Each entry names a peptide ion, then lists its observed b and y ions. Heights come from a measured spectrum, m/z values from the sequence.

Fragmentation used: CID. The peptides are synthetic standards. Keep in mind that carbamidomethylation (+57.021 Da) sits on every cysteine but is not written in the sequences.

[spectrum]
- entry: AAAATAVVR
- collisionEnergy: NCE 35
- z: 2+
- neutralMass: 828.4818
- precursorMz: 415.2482
Mass,Relative intensity,label
143.081,0.288,b2
175.119,0.227,y1
214.119,0.348,b3
222.650,0.136,y4^2
273.174,0.015,y5^2
274.187,0.227,y2
285.156,0.470,b4
308.692,0.030,y6^2
344.211,0.167,y7^2
373.256,0.394,y3
379.730,0.136,y8^2
386.203,0.439,b5
444.293,0.621,y4
457.241,0.212,b6
545.341,0.985,y5
556.309,0.151,b7
616.378,0.500,y6
655.377,0.167,b8
687.415,1.000,y7

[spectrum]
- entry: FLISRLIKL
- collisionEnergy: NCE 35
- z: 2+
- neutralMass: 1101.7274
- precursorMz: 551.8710
Mass,Relative intensity,label
243.686,0.022,y4^2
260.197,0.077,y2
261.160,0.176,b2
309.192,0.011,b5^2
365.253,0.011,y6^2
373.281,0.022,y3
374.244,0.033,b3
422.276,0.176,b7^2
461.276,0.044,b4
478.337,0.110,y8^2
486.365,1.000,y4
617.377,0.044,b5
729.498,0.099,y6
730.461,0.099,b6
842.582,0.417,y7
843.545,0.505,b7
955.666,0.022,y8
971.640,0.275,b8

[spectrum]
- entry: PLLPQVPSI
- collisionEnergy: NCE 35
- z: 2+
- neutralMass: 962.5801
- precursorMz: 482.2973
Mass,Relative intensity,label
211.144,0.040,b2
219.134,0.020,y2
316.187,0.830,y3
324.228,0.220,b3
415.255,0.040,y4
549.340,0.060,b5
640.366,0.310,y6
648.408,1.000,b6
832.493,0.050,b8

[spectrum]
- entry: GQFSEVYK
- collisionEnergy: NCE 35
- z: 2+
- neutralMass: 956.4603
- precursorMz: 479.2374
Mass,Relative intensity,label
186.087,0.280,b2
310.176,0.050,y2
333.156,0.110,b3
409.245,0.020,y3
420.188,0.010,b4
450.727,0.020,y7^2
538.287,0.020,y4
625.319,0.240,y5
648.299,0.040,b6
772.388,1.000,y6
811.362,0.050,b7

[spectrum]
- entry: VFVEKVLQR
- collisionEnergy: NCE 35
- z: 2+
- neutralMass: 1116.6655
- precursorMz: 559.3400
Mass,Relative intensity,label
175.119,0.233,y1
247.144,0.533,b2
258.169,0.033,y4^2
303.178,0.133,y2
322.216,0.133,y5^2
346.213,0.200,b3
386.737,0.033,y6^2
416.262,0.533,y3
436.272,1.000,y7^2
472.284,0.067,b8^2
475.255,0.167,b4
509.806,0.800,y8^2
515.330,0.833,y4
603.350,0.067,b5
643.425,0.567,y5
702.419,0.300,b6
772.468,0.667,y6
815.503,0.100,b7
871.536,0.567,y7
943.561,0.167,b8

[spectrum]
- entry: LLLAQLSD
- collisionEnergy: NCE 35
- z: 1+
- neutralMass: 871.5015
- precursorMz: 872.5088
Mass,Relative intensity,label
334.161,0.040,y3
340.259,0.080,b3
411.297,0.100,b4
462.219,0.160,y4
533.257,0.090,y5
539.355,0.510,b5
646.341,0.190,y6
652.439,1.000,b6
739.471,0.460,b7
759.425,0.020,y7

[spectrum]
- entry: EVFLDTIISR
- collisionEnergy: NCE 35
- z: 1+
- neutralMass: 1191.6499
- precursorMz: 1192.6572
Mass,Relative intensity,label
375.235,0.020,y3
376.187,0.030,b3
488.319,0.030,y4
489.271,0.020,b4
589.367,1.000,y5
604.298,0.020,b5
704.394,0.050,y6
705.345,0.050,b6
817.478,0.020,y7
818.429,0.030,b7
931.513,0.010,b8
964.546,0.050,y8
1018.546,0.010,b9
1063.615,0.250,y9

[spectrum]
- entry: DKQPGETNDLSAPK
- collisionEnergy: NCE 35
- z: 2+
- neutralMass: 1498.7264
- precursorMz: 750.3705
Mass,Relative intensity,label
244.129,0.090,b2
315.203,0.010,y3
372.188,0.180,b3
402.235,0.020,y4
515.319,0.070,y5
516.254,0.010,y10^2
628.791,0.050,b12^2
630.346,0.010,y6
655.305,0.020,b6
692.857,0.140,y13^2
744.389,0.010,y7
845.436,0.080,y8
985.422,0.050,b9
1031.500,0.030,y10
1128.553,1.000,y11
1185.538,0.020,b11
1256.575,0.090,b12

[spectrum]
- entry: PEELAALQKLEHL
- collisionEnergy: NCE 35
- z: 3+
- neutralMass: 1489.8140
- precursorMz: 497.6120
Mass,Relative intensity,label
199.605,0.120,y3^2
227.103,0.130,b2
256.147,0.020,y4^2
269.161,0.080,y2
320.195,0.030,y5^2
356.145,0.080,b3
384.224,0.130,y6^2
398.203,0.080,y3
440.766,0.200,y7^2
469.229,0.480,b4
476.285,0.540,y8^2
490.774,0.010,b9^2
511.287,0.160,y4
511.803,0.110,y9^2
540.266,0.060,b5
547.316,0.030,b10^2
568.345,0.230,y10^2
611.304,0.330,b6
632.867,1.000,y11^2
639.382,0.320,y5
680.367,0.430,b12^2
697.388,0.310,y12^2
724.388,0.050,b7
767.441,0.090,y6
852.446,0.040,b8
880.525,0.060,y7
951.562,0.020,y8

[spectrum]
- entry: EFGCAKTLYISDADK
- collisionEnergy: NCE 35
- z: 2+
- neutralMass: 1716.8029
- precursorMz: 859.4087
Mass,Relative intensity,label
333.177,0.455,y3
334.140,0.091,b3
448.204,0.182,y4
535.236,0.682,y5
535.752,0.136,b9^2
565.208,0.091,b5
577.309,0.045,y10^2
648.320,0.409,y6
693.302,0.318,b6
721.353,0.682,y13^2
786.356,0.091,b14^2
794.350,0.682,b7
811.383,0.591,y7
907.434,0.273,b8
924.467,0.409,y8
1025.515,1.000,y9
1070.498,0.182,b9
1153.610,0.455,y10
1183.582,0.273,b10
1224.647,0.364,y11
1270.614,0.045,b11
1385.641,0.273,b12
1441.699,0.091,y13
1456.678,0.091,b13
1571.705,0.227,b14

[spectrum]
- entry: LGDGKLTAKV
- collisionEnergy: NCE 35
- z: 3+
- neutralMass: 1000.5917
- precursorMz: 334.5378
Mass,Relative intensity,label
171.113,0.040,b2
266.179,0.020,y5^2
286.140,0.020,b3
317.218,0.020,y3
358.737,0.100,y7^2
416.250,0.210,y8^2
418.266,0.030,y4
444.761,1.000,y9^2
471.256,0.020,b5
531.350,0.010,y5

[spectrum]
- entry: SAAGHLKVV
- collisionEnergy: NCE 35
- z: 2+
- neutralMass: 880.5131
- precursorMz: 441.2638
Mass,Relative intensity,label
159.076,0.150,b2
217.155,0.300,y2
230.114,0.070,b3
269.143,0.020,b6^2
287.135,0.040,b4
298.200,0.130,y5^2
326.711,0.220,y6^2
333.190,0.070,b7^2
345.250,0.180,y3
362.229,1.000,y7^2
382.724,0.660,b8^2
397.748,0.170,y8^2
424.194,0.430,b5
458.334,0.210,y4
537.278,0.300,b6
595.393,0.160,y5
652.414,0.230,y6
665.373,0.530,b7
723.451,0.230,y7
764.441,0.150,b8

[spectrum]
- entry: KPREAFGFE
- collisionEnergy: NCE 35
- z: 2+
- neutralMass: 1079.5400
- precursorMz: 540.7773
Mass,Relative intensity,label
226.155,0.040,b2
295.129,0.100,y2
352.150,0.050,y3
365.206,0.030,b6^2
382.256,0.020,b3
393.716,0.050,b7^2
428.203,0.010,y7^2
467.251,1.000,b8^2
476.730,0.110,y8^2
499.219,0.050,y4
511.299,0.040,b4
582.336,0.070,b5
729.404,0.150,b6
786.426,0.120,b7
855.400,0.060,y7
933.494,0.110,b8
952.452,0.240,y8

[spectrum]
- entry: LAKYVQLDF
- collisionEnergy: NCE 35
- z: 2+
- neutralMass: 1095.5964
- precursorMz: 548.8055
Mass,Relative intensity,label
166.086,0.130,y1
185.128,0.090,b2
281.113,0.350,y2
313.223,0.070,b3
352.211,0.030,b6^2
394.197,0.250,y3
408.753,0.050,b7^2
466.266,1.000,b8^2
476.287,0.140,b4
492.263,0.080,y8^2
522.256,0.680,y4
575.355,0.640,b5
621.324,0.060,y5
703.414,0.570,b6
784.388,0.250,y6
816.498,0.740,b7
912.483,0.360,y7
931.525,0.650,b8
983.520,0.050,y8